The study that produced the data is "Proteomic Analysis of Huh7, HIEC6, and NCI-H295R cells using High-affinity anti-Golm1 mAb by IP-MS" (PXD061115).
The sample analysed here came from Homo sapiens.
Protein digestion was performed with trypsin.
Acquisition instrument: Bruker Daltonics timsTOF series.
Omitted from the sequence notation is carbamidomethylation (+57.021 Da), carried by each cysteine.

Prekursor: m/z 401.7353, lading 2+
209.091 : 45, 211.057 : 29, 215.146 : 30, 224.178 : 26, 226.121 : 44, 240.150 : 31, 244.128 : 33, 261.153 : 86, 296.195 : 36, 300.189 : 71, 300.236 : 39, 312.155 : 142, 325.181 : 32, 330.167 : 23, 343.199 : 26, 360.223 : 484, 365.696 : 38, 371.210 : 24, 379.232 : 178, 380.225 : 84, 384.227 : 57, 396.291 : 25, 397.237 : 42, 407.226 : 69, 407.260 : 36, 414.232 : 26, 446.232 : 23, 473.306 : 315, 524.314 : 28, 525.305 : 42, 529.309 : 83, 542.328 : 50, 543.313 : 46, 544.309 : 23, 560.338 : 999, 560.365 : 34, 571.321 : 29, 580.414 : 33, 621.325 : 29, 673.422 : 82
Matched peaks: 560.34 = y5, 360.22 = y3, 473.31 = y4, 312.16 = b3-H2O, 261.15 = y2, 673.42 = y6, 300.19 = int SLV, 543.31 = y5-NH3, 244.13 = y2-NH3, 343.20 = y3-NH3, 414.23 = int SLVN, 330.17 = b3
Best candidate: ELSLVNK (confidence 99%)
Molecular formula: C35H63N9O12 | Theoretical neutral mass: 801.4596 Da | Error: -4.4 ppm | Explained intensity: 65% | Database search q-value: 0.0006 | Taxon: Homo sapiens | Order taken from the database: N6-K7